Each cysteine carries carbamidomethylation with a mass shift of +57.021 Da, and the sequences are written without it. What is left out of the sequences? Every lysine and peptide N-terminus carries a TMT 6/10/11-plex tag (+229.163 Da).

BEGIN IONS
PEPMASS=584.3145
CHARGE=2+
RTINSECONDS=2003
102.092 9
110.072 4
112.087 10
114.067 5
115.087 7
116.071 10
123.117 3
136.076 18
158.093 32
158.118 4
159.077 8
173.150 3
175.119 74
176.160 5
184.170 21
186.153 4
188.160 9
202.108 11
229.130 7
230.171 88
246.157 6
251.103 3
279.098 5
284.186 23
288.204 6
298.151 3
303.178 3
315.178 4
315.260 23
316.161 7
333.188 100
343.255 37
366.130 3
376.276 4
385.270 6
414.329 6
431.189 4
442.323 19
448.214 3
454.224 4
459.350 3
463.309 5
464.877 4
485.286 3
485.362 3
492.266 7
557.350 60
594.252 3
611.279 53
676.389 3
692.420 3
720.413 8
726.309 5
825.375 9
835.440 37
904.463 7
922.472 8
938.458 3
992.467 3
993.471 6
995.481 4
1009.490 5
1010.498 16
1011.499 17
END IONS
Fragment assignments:
y1 +R	175.12
y2 +A	246.16
y3 +S	333.19
y4 +D	448.21
y5 +Y	611.28
y6 +D	726.31
y7 +V	825.38
b1 +L	343.26
b2 +V	442.32
b3 +D	557.35
b4 +Y	720.41
b5 +D	835.44
b6 +S	922.47
y1-NH3	158.09
y2-NH3	229.13
y3-H2O	315.18
y3-NH3	316.16
y4-NH3	431.19
y5-NH3	594.25
b6-H2O	904.46
a1	315.26
a2	414.33
a4	692.42
SA internal	159.08
DY-CO internal	251.10
DY internal	279.10
YDS internal	366.13
imm R-NH3	112.09
imm Y	136.08
tag ion	230.17
Assignment: LVDYDSAR
P(correct): 99%
PTMs: only the fixed ones; Error: +0.9 ppm; Backbone bonds with an ion: 7 of 7; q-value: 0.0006; Measured neutral mass: 1166.614 Da; Residues the ladder does not order: none

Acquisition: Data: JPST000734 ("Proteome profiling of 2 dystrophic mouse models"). This sample is of Mus musculus origin. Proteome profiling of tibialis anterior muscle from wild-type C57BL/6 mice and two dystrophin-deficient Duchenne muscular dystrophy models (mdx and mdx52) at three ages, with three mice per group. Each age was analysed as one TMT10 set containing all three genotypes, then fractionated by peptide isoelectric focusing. Recorded for this sample: strain: C57BL/6 background; material: tibialis anterior muscle; health: mixed: healthy and Duchenne muscular dystrophy models; multiplexed genotypes: wild type, mdx, mdx52 (3 mice each); fraction: IEF fraction 24. The protease used was trypsin. Spectra were acquired by HCD fragmentation; the instrument was Q Exactive.